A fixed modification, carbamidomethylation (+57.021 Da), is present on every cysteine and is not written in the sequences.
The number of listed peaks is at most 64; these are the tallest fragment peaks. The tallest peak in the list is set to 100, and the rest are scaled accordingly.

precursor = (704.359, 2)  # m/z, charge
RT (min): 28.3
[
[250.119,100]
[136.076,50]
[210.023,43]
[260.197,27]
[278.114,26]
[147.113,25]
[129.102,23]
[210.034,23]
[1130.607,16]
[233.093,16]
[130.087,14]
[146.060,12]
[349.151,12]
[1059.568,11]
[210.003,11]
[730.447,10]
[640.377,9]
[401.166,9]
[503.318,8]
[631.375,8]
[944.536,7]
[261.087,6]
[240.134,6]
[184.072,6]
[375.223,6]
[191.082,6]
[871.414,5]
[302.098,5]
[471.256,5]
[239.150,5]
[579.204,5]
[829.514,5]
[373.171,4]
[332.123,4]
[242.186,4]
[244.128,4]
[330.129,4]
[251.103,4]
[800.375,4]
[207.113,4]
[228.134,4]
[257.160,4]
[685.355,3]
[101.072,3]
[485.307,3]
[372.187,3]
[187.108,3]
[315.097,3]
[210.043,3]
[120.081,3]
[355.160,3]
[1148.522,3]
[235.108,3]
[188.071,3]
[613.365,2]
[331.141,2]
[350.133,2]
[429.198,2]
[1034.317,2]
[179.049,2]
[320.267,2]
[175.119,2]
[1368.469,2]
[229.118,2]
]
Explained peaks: 147.113 y1; 260.197 y2; 375.223 y3; 503.318 y4; 631.375 y5; 730.447 y6; 829.514 y7; 944.536 y8; 1059.568 y9; 1130.607 y10; 278.114 b2; 349.151 b3; 579.204 b5; 1148.522 b10; 129.102 y1-H2O; 130.087 y1-NH3; 242.186 y2-H2O; 485.307 y4-H2O; 613.365 y5-H2O; 261.087 b2-NH3; 331.141 b3-H2O; 332.123 b3-NH3; 250.119 a2; 207.113 internal YA-CO; 228.134 internal VQ; 229.118 internal DI; 235.108 internal YA; 244.128 internal KD; 257.160 internal QK; 302.098 internal ADD; 330.129 internal DDV; 350.133 internal YAD; 372.187 internal QKD; 401.166 internal ADDV; 429.198 internal DDVV; 471.256 internal VQKD; 101.072 imm(Q); 136.076 imm(Y)
Top candidate: NYADDVVQKDIK (high)
Formula: C61H98N16O22; Explained intensity: 70%; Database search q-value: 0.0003; Precursor neutral mass: 1406.703 Da

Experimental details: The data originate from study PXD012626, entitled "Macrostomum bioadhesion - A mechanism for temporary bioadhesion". The sample under study is from Macrostomum lignano. The peptides result from digestion with trypsin. These are HCD spectra acquired on Q Exactive.